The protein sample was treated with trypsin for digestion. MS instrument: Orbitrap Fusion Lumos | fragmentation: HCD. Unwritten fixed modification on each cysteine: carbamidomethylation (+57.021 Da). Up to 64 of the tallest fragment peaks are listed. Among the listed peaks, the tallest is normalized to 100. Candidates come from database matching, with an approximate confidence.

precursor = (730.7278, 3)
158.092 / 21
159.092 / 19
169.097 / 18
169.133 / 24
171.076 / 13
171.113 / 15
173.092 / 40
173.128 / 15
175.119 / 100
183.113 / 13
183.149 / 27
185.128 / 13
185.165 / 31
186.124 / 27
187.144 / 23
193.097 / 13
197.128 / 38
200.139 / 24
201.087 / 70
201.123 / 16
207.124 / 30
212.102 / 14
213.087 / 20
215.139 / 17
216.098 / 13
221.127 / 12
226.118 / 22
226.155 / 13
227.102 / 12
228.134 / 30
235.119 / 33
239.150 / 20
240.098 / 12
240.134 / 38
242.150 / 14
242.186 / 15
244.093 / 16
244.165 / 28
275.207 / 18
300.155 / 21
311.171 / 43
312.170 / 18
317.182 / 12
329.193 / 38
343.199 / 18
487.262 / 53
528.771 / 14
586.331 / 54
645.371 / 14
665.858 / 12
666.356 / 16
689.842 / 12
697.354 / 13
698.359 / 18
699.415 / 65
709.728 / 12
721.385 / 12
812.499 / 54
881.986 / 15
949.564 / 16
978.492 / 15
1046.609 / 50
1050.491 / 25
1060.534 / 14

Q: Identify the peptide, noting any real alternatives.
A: AEVQKLQM(ox)EAPHIIVGTPGR
Reliability: 99%

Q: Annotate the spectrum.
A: {"158.092": "y1-NH3", "169.097": "AP internal", "173.092": "a2", "175.119": "y1", "200.139": "VQ-CO internal", "201.087": "b2", "207.124": "PH-CO internal", "228.134": "VQ internal", "235.119": "PH internal", "242.150": "LQ internal", "242.186": "KL internal", "300.155": "b3", "312.170": "y3-NH3", "329.193": "y3", "487.262": "y5", "586.331": "y6", "689.842": "b12++", "699.415": "y7", "812.499": "y8", "881.986": "y16++", "949.564": "y9", "1046.609": "y10"}